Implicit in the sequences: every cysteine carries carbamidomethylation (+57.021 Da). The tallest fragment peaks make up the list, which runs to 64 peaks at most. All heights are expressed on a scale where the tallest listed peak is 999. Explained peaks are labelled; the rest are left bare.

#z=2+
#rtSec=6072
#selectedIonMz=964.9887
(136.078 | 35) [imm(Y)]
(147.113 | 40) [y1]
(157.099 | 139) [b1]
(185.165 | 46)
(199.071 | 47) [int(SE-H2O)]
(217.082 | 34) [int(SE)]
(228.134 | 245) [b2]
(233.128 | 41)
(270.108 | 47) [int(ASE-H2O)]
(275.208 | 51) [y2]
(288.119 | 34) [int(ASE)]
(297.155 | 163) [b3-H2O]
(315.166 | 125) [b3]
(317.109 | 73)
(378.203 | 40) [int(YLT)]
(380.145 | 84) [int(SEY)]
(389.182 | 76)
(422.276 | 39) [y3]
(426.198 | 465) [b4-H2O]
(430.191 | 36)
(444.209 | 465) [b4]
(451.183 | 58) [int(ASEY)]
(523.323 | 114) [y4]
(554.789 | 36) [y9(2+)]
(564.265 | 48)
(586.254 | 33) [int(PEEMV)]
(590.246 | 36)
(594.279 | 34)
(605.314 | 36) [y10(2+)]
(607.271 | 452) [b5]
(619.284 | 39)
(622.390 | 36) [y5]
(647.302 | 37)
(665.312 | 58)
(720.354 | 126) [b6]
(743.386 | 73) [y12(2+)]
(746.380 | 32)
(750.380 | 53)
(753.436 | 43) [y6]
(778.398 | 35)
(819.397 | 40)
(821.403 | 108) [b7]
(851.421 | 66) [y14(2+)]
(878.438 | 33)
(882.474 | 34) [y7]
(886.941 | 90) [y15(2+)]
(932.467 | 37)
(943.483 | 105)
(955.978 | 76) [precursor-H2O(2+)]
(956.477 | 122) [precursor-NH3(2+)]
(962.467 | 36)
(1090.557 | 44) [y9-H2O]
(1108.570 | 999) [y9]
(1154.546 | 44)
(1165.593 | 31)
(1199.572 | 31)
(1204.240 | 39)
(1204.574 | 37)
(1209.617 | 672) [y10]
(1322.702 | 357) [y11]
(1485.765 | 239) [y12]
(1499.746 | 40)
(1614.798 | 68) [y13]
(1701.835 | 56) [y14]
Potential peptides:
  (carb)-LASEYLTPEEMVTFKK, 0.99
Elemental formula: C87H137N19O28S; Theoretical neutral mass: 1927.9601 Da; Precursor mass error: +1.4 ppm; Intensity explained: 84%; Neutral mass: 1927.963 Da; Order taken from the database: P8-E9

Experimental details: The sample was obtained from Homo sapiens. Sample details: strain: U2OS; treatment: untreated; time: 0 h; extract: His10-SUMO-2 conjugate purification (denaturing). Protease: trypsin. Fragmented by HCD.